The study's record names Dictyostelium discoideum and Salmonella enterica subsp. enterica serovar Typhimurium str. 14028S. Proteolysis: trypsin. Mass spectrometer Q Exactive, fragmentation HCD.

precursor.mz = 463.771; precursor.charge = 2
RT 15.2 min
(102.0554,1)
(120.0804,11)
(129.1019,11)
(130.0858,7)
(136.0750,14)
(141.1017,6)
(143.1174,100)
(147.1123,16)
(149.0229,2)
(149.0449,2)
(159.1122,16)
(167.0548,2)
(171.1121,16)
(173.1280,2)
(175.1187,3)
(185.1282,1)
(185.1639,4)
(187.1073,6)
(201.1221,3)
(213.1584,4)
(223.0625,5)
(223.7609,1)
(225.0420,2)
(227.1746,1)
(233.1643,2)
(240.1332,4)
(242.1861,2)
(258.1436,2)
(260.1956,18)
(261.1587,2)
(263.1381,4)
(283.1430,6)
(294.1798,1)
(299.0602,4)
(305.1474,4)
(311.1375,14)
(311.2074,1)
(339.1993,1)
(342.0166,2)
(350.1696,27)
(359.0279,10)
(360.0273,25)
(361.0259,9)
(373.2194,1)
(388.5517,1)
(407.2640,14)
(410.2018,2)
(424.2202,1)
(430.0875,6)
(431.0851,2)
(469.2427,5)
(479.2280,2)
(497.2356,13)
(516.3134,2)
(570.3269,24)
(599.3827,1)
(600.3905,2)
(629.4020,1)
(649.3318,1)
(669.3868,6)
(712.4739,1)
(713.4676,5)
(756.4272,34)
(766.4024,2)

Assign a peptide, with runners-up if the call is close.
1. GLSVYFIK [0.99]

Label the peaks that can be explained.
a2 = 143.1174, y6 = 756.4272, internal-SVY = 350.1696, y4 = 570.3269, y2 = 260.1956, b2 = 171.1121, y1 = 147.1123, internal-SV-CO = 159.1122, imm. Y = 136.0750, internal-YF = 311.1375, y3 = 407.2640, internal-SVYF = 497.2356, y1-H2O = 129.1019, imm. F = 120.0804, y1-NH3 = 130.0858, internal-YF-CO = 283.1430, internal-SV = 187.1073, b3-H2O = 240.1332, internal-VY = 263.1381, internal-LS = 201.1221, b3 = 258.1436, internal-FI = 261.1587, internal-FI-CO = 233.1643, y2-H2O = 242.1861, internal-LS-CO = 173.1280, b6-H2O = 649.3318, b4-H2O = 339.1993, internal-YFI = 424.2202

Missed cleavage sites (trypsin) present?
None present.

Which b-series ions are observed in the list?
b2 and b3.